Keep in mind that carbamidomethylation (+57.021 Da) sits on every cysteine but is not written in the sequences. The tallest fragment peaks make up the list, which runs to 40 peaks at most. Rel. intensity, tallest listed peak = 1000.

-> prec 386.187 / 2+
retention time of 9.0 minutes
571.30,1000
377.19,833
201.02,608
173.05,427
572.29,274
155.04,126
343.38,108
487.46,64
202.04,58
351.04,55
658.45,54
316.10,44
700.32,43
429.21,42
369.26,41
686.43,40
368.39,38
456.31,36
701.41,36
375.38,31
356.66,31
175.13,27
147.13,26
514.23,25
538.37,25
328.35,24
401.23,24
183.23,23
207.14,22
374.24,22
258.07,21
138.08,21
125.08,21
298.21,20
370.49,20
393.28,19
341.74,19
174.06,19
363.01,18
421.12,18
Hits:
1. AEGYGFK 99%
Mods: none
Chemical formula: C36H50N8O11
Cleavages seen: 5 of 6
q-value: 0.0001
Protein's organism: Trypanosoma brucei
Stretches of unproven order: G5-F6
Peaks accounted for: 147.13 y1; 173.05 a2; 201.02 b2; 258.07 b3; 377.19 precursor-H2O 2+; 421.12 b4; 514.23 y4; 571.30 y5; 572.29 y5 isotope; 700.32 y6

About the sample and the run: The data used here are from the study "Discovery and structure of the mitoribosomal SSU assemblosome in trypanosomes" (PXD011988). The analysed material came from Trypanosoma brucei brucei TREU927. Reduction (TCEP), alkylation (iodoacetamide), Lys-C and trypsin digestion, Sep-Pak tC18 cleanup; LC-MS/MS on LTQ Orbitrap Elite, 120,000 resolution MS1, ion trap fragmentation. Sample details: strain: TREU927; material: affinity-purified mitoribosomal small subunit assembly intermediate. Protease: trypsin. Run on LTQ Orbitrap Elite. Fragments were measured at unit resolution, so match them within 0.5 m/z.